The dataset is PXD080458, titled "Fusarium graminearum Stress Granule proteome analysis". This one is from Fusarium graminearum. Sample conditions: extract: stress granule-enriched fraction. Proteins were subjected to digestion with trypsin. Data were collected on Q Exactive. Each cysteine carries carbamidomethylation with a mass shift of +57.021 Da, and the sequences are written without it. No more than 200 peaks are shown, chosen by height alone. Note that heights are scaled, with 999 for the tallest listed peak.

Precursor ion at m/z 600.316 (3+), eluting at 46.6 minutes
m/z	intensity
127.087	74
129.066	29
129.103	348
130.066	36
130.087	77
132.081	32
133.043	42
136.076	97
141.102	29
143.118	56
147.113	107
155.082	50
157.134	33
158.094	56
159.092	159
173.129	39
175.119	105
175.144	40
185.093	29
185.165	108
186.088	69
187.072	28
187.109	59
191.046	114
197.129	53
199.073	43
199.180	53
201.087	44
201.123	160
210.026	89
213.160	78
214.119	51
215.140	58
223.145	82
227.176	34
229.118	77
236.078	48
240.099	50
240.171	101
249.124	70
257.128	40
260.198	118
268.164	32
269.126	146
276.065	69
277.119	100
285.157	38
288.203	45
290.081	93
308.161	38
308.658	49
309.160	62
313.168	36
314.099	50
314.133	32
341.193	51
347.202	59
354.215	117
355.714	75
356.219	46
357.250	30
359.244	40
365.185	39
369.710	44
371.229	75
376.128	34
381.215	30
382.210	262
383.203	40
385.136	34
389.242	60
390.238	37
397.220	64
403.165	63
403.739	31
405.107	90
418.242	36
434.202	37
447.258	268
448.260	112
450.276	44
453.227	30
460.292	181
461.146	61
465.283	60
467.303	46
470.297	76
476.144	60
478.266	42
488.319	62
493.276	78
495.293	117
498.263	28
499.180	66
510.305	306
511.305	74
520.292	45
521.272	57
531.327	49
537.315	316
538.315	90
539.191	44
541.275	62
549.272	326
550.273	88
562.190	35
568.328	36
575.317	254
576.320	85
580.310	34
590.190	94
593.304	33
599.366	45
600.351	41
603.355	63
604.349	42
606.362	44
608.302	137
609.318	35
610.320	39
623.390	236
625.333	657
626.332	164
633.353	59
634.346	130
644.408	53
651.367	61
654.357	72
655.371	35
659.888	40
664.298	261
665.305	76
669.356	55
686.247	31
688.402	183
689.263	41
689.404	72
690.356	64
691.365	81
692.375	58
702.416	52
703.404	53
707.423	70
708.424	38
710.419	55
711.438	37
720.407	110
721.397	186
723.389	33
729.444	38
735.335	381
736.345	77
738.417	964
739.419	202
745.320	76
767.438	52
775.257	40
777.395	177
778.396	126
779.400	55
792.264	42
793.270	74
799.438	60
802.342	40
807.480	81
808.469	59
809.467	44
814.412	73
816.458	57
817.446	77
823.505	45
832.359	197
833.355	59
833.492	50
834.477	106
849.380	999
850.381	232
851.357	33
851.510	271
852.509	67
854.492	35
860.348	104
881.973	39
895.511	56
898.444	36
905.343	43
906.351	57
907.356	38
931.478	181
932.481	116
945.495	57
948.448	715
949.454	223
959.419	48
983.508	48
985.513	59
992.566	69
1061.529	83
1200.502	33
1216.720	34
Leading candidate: DLKPGNLLVNADCELK (prob. 99%)
PTMs: only the fixed ones; Chemical formula: C77H131N21O26S; Calculated mass: 1797.9295 Da; Explained intensity: 49%; Backbone bonds with an ion: 11 of 15; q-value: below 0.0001
Matched peaks: y7 at 849.38, b7 at 738.42, y8 at 948.45, b6 at 625.33, y6 at 735.34, y1-18 at 129.10, y4 at 549.27, int(PGNL) at 382.21, y5 at 664.30, y7+i at 850.38, y8+i at 949.45, b7+i at 739.42, y7-17 at 832.36, b7-17 at 721.40, b6+i at 626.33, a2 at 201.12, int(PGN) at 269.13, b6-17 at 608.30, y2 at 260.20, int(PGNLL) at 495.29, b7-18 at 720.41, int(LV-28) at 185.17, y1 at 147.11, b8-17 at 834.48, int(CE) at 290.08, int(DCE) at 405.11, y4+i at 550.27, y9 at 1061.53, int(LV) at 213.16, b5-18 at 493.28, y1-17 at 130.09, b2 at 229.12, y6+i at 736.35, y5+i at 665.31, y3-18 at 371.23, int(PG-28) at 127.09, int(NA) at 186.09, int(DC) at 276.07, int(KPGN) at 397.22, int(CEL) at 403.17, int(NADC) at 461.15, int(ADCE) at 476.14, y3 at 389.24, y7-17+i at 833.36, int(NA-28) at 158.09, a7 at 710.42, int(LL-28) at 199.18, int(VN) at 214.12, int(PG) at 155.08, b8-18 at 833.49, b7^2 at 369.71, imm C(cam) at 133.04, int(GNL) at 285.16, b6^2 at 313.17, b11^2 at 568.33, int(LL) at 227.18, int(AD) at 187.07